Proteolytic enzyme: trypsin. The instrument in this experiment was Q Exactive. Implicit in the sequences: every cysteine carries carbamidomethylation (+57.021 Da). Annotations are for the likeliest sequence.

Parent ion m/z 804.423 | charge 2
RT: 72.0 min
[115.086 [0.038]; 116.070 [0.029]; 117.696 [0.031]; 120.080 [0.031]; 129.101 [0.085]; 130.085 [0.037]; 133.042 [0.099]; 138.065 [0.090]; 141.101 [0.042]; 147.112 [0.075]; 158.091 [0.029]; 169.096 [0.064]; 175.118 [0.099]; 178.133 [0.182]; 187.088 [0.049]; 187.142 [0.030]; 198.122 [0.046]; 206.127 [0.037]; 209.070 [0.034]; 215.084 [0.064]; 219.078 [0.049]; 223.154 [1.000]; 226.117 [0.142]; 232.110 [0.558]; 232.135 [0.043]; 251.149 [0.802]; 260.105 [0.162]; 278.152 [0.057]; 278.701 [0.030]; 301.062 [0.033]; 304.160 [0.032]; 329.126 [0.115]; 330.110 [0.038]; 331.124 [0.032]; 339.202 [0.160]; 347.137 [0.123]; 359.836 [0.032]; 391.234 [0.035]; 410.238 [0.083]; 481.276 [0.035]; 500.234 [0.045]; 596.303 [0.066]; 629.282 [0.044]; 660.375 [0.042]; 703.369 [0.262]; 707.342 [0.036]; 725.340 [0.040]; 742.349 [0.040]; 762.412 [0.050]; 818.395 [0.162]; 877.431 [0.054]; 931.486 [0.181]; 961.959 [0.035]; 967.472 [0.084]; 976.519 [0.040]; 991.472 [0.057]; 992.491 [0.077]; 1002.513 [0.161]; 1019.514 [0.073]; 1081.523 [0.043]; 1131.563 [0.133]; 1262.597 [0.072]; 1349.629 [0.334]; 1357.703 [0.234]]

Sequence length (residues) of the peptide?
Peptide length = 14 residues.

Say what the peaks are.
y1 +K (147.112), y2 +M (278.152), y3 +L (391.234), y6 +ELE (762.412), y7 +D (877.431), y9 +AA (1019.514), y12 +PQL (1357.703), b2 +HL (251.149), b6 (660.375), y1-H2O (129.101), y1-NH3 (130.085), a2 (223.154), internal-LPQ (339.202), internal-PQLA (410.238), internal-PQLAA (481.276), internal-PQLAAD (596.303)

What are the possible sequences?
HLPQLAADELELMK
Reliability: near certain
Competing matches: none
Likely co-fragmented peptide: CVSMEALDSALQER (2+, m/z 804.87): y1 (175.118), b2 (260.105), y2 (304.160), b3 (347.137), y6 (703.369), y7 (818.395), y8 (931.486), y9 (1002.513), y10 (1131.563), y11 (1262.597), y12 (1349.629)